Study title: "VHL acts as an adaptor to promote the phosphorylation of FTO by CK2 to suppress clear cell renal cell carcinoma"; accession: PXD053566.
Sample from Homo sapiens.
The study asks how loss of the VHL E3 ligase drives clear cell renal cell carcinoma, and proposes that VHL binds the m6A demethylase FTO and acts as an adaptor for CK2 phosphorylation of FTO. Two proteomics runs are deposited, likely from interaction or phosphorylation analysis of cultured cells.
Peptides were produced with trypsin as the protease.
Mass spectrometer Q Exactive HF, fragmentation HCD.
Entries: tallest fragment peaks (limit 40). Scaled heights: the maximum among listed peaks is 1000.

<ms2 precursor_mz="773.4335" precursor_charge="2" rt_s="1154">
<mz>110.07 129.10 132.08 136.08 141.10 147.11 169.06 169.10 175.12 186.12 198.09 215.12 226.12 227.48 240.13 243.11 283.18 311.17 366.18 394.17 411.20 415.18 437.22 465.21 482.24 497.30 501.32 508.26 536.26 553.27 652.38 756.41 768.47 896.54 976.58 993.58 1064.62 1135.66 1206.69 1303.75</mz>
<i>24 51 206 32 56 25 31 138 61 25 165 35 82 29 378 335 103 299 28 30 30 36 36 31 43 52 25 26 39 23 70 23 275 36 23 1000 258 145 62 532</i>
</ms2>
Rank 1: [+57.0215]-GQPAAAPQPGLALAAR, tentative
Neutral mass: 1544.852 Da
Peaks accounted for: 175.12 is y1+, 501.32 is y5+, 768.47 is y8+, 896.54 is y9+, 993.58 is y10+, 497.30 is y10++, 1064.62 is y11+, 1135.66 is y12+, 1206.69 is y13+, 1303.75 is y14+, 652.38 is y14++, 243.11 is b2+, 411.20 is b4+, 482.24 is b5+, 553.27 is b6+, 394.17 is b4-NH3+, 465.21 is b5-NH3+, 215.12 is a2+, 141.10 is internal-PA-CO, 169.10 is internal-PA, 226.12 is internal-QP, 240.13 is internal-PAA, 311.17 is internal-PAAA